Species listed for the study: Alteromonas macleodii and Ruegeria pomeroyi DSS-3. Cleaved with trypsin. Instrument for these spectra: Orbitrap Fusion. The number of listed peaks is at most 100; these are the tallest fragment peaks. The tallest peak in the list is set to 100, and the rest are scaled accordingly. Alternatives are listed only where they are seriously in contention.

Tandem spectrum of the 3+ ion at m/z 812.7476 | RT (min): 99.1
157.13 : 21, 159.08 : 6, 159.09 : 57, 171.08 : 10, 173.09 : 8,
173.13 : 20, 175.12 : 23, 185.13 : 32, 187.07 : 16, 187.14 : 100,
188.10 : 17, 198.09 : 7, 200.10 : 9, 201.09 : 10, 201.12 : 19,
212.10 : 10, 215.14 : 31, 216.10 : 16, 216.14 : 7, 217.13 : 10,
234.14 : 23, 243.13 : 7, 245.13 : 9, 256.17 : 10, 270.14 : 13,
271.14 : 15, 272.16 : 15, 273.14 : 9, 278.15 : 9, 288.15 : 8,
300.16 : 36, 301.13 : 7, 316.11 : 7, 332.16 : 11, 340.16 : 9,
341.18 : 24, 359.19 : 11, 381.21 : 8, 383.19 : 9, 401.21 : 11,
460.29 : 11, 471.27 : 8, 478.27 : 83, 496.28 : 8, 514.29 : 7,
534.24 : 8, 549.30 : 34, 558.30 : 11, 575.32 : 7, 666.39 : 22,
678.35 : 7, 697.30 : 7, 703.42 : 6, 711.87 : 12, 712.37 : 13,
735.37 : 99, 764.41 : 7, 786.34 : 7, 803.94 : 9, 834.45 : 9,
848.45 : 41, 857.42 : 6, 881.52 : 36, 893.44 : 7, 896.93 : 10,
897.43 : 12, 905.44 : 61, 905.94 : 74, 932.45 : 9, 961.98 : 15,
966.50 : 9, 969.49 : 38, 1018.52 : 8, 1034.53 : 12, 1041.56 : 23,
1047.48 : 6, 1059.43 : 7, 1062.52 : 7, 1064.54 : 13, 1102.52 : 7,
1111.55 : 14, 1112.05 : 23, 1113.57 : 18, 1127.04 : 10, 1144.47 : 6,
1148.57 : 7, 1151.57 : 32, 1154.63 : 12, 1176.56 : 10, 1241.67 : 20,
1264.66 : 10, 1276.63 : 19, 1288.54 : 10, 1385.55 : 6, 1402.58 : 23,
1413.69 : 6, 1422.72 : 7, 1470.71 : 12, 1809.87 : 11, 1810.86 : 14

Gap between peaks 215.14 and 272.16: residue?
The spacing of 57.02 matches glycine (G), whose residue mass is 57.02.

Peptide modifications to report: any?
No, there is none to report.

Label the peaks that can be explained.
y_1	175.12
a_2	187.14
b_2	215.14
b_3	272.16
int LGE	300.16
int PNQ	340.16
b_4-18	383.19
b_4	401.21
b_5-18	496.28
b_5	514.29
int PNQGH	534.24
y_5	666.39
int PNQGHY	697.30
y_7-18	834.45
y_15-17^2+	896.93
y_15-17^2+ isotope	897.43
y_15^2+	905.44
y_15^2+ isotope	905.94
y_16^2+	961.98
y_8	966.50
y_17^2+	1018.52
y_19^2+	1111.55
y_19^2+ isotope	1112.05
y_9	1113.57
y_10	1276.63
y_11	1413.69
y_12	1470.71
y_15	1809.87
y_15 isotope	1810.86

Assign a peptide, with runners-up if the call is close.
TLGELLPNQGHYFNADSLYKR, 99%
Probably co-isolated: NTQGFTHMGGEGANWIGEAPFSK, charge 3, m/z 812.71; its peaks: b_2 216.10, y_2 234.14, y_3 381.21, y_4 478.27, y_5 549.30, y_7 735.37, y_8 848.45, y_9 1034.53, y_10 1148.57, b_13 1288.54, b_14 1402.58